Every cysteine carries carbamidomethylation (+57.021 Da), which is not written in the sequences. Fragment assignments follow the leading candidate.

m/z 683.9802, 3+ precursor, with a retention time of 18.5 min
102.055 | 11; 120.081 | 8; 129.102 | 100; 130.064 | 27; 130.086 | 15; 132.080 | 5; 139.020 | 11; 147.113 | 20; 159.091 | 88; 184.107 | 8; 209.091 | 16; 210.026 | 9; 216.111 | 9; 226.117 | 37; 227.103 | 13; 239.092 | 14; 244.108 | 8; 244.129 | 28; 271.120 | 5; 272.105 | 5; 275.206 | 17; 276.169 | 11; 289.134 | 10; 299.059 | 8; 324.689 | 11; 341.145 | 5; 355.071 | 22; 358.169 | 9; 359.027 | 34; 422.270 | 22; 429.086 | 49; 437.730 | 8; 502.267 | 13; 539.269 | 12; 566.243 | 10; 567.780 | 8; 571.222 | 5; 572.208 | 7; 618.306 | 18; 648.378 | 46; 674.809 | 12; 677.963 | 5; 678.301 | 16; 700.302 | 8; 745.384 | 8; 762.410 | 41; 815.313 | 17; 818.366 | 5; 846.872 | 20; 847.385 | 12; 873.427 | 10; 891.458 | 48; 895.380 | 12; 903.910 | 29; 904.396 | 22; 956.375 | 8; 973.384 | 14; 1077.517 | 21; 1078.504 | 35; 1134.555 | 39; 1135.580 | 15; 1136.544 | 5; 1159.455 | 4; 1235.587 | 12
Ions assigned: 102.06 immonium E; 120.08 immonium F; 129.10 y1-H2O; 130.09 y1-NH3; 147.11 y1; 159.09 immonium W; 216.11 internal-GW-CO; 226.12 b2-H2O; 227.10 b2-NH3; 244.11 internal-GW; 244.13 b2; 275.21 y2; 276.17 internal-FK; 324.69 y5^2; 341.15 b3-NH3; 358.17 b3; 422.27 y3; 502.27 internal-PEFK; 539.27 y8^2; 567.78 y9^2; 571.22 b11-H2O^2; 618.31 y10^2; 648.38 y5; 677.96 parent-H2O^3; 678.30 parent-NH3^3; 700.30 b7; 745.38 y6-NH3; 762.41 y6; 815.31 b8; 818.37 y14^2; 846.87 y15^2; 873.43 y7-H2O; 891.46 y7; 895.38 y16-NH3^2; 903.91 y16^2; 956.38 b10-NH3; 973.38 b10; 1077.52 y8; 1134.56 y9; 1159.46 b11; 1235.59 y10
Proposed sequence: DKNGGNNDTGWENPEFKK
Assignment confidence: secure
Modifications: none
Calculated mass: 2048.9188 Da
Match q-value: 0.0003
Source protein: Oligopeptide-binding protein OppA (oppA, P24141)
Protein positions: 462-479
Protein's organism: Bacillus subtilis
Neutral mass: 2048.919 Da

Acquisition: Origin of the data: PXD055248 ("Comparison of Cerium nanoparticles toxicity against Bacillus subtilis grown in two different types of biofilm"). This one is from Bacillus subtilis. The study compares the proteome of Bacillus subtilis grown in two biofilm modes, pellicle biofilm and swarming, and the bacterial response to cerium oxide and SiO2 nanoparticles at high and low concentrations in each mode. Shotgun proteomics was used to find differences linked to growth mode, such as sporulation, and to nanoparticle exposure, such as iron homeostasis. Sample details: strain: NCIB3610. Peptides were produced with trypsin as the protease. Instrument: Q Exactive.